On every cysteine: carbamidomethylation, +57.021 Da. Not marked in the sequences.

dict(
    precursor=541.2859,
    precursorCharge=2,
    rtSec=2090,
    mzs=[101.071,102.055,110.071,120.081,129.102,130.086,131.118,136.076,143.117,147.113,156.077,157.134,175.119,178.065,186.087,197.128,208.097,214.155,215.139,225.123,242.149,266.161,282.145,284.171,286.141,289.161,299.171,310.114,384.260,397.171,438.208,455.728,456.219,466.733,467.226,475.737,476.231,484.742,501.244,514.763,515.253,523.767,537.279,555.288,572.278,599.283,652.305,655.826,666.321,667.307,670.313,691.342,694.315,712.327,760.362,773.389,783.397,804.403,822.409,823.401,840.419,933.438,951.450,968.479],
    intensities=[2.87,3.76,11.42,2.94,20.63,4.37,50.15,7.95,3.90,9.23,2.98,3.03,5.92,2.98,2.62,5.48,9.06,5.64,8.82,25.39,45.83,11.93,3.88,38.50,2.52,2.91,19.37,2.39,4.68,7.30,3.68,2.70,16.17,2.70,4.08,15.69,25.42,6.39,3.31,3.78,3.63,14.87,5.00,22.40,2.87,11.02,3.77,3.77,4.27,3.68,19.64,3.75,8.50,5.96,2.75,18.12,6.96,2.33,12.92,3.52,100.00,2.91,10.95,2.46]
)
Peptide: LQGLDVGDHK, 99%
Modifications: none; Chemical formula: C46H76N14O16; Intensity explained: 67%; Protein: Probable acetate kinase (AXG93_4537s1030, A0A176VRW3); Position in protein: 59-68; Protein's organism: Marchantia polymorpha; Order not fixed by the main ion series: G7-D8
Assignments: 840.419 = y8+; 242.149 = b2+; 284.171 = y2+; 476.231 = y9-NH3++; 225.123 = b2-NH3+; 555.288 = y5+; 129.102 = y1-H2O+; 670.313 = y6+; 299.171 = b3+; 456.219 = y4+; 475.737 = y9-H2O++; 822.409 = y8-H2O+; 266.161 = y2-H2O+; 110.071 = immonium H; 951.450 = y9-NH3+; 147.113 = y1+; 783.397 = y7+; 484.742 = y9++; 214.155 = a2+; 537.279 = y5-H2O+; 130.086 = y1-NH3+; 282.145 = b3-NH3+; 652.305 = y6-H2O+; 438.208 = y4-H2O+; 101.071 = immonium Q; 186.087 = internal QG; 286.141 = internal GLD; 968.479 = y9+; 310.114 = internal GDH

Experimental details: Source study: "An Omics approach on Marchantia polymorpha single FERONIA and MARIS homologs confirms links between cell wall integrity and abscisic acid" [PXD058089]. organism=Marchantia polymorpha. Sample conditions: run type: fraction series; material: thallus with rhizoids; pooled conditions: Tak-1, Tak-2, Mpfer-1, Mpmri-1; extract: strong cation exchange fractionation; fraction: SCX fraction 7. The digesting enzyme was trypsin. Instrument and fragmentation method: Q Exactive Plus, HCD.